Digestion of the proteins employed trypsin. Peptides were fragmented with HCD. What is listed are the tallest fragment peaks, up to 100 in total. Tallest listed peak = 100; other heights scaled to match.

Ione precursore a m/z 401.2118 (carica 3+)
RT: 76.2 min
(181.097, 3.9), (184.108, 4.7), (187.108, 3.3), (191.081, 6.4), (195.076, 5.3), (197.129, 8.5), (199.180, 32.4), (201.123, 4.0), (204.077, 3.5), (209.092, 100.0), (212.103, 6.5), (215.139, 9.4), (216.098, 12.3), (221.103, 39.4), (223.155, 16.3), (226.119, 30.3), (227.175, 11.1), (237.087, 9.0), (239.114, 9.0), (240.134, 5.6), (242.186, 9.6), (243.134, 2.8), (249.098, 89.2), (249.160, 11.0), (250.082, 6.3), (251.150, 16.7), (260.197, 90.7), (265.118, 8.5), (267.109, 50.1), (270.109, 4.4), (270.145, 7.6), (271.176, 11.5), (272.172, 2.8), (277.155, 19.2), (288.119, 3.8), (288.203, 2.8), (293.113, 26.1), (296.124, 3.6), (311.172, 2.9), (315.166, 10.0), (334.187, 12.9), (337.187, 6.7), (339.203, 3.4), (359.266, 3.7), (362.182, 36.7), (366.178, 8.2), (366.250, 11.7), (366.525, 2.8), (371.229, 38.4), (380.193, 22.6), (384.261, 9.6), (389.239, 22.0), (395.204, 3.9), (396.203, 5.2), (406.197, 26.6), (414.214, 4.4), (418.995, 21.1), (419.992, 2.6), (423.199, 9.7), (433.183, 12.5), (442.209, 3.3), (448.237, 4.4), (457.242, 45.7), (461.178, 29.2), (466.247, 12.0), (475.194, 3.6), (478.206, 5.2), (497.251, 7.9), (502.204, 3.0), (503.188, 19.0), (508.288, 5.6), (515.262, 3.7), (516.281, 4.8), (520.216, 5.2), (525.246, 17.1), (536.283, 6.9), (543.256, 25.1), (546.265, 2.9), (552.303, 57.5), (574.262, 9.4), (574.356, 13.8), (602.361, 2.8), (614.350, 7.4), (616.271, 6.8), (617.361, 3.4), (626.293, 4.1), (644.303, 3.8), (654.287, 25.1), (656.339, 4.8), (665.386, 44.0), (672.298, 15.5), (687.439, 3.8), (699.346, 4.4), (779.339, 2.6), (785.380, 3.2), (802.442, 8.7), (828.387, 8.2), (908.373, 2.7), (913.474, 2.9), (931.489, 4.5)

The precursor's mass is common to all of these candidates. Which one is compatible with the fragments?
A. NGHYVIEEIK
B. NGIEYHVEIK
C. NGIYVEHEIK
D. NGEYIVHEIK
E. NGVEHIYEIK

E

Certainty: confident
Fragment matches: y2 +IK at 260.197; y3 +E at 389.239; y4 +Y at 552.303; y5 +I at 665.386; y6 +H at 802.442; y7 +E at 931.489; y7²⁺ at 466.247; y2-H2O at 242.186; y3-H2O at 371.229; y7-H2O at 913.474; y7-H2O²⁺ at 457.242; b5-NH3 at 520.216; precursor-H2O³⁺ at 395.204; int. EHI-H2O at 362.182; int. VEH at 366.178; int. EHI at 380.193; int. IYE at 406.197; int. HIY at 414.214; int. GVEH at 423.199; int. EHIY at 543.256